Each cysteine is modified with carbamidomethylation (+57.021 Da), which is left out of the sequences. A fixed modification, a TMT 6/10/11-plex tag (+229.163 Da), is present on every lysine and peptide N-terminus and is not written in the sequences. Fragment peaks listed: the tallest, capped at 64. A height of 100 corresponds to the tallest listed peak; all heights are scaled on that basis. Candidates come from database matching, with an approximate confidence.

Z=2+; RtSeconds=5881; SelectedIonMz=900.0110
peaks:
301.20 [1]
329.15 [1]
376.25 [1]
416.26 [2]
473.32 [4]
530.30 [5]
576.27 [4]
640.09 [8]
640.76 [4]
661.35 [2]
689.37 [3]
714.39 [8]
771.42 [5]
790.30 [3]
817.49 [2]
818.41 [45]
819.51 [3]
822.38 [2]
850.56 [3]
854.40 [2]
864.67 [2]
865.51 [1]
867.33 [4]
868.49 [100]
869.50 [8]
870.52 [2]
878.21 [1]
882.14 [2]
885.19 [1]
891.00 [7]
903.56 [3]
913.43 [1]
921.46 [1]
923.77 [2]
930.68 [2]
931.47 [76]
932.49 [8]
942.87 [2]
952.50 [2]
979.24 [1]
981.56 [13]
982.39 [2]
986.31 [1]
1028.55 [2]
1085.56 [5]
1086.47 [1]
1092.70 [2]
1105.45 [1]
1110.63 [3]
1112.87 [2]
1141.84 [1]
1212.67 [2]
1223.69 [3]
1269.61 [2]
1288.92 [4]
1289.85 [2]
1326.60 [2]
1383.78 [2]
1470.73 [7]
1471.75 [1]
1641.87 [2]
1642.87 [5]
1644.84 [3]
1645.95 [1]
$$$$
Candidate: VSCLEIPGPSGPK
Estimated probability: 0.99
Modifications: only the fixed ones
Precursor mass error: +0.6 ppm
Share of listed intensity explained: 81%
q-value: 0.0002
Neutral mass: 1798.007 Da
Ion assignments: [(376.25, "y1"), (473.32, "y2"), (530.30, "y3"), (576.27, "b3"), (689.37, "b4"), (714.39, "y5"), (771.42, "y6"), (790.30, "a5"), (818.41, "b5"), (819.51, "b5 iso1"), (850.56, "y7-H2O"), (868.49, "y7"), (869.50, "y7 iso1"), (891.00, "precursor-H2O^2+"), (903.56, "a6"), (931.47, "b6"), (932.49, "b6 iso1"), (981.56, "y8"), (982.39, "y8 iso1"), (1028.55, "b7"), (1085.56, "b8"), (1086.47, "b8 iso1"), (1092.70, "y9-H2O"), (1110.63, "y9"), (1223.69, "y10"), (1269.61, "b10"), (1470.73, "y12"), (1471.75, "y12 iso1")]

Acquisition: The sample is from Homo sapiens. Cleaved with trypsin. Instrument: Orbitrap Fusion (fragmentation by CID). Fragment tolerance: 0.5 m/z.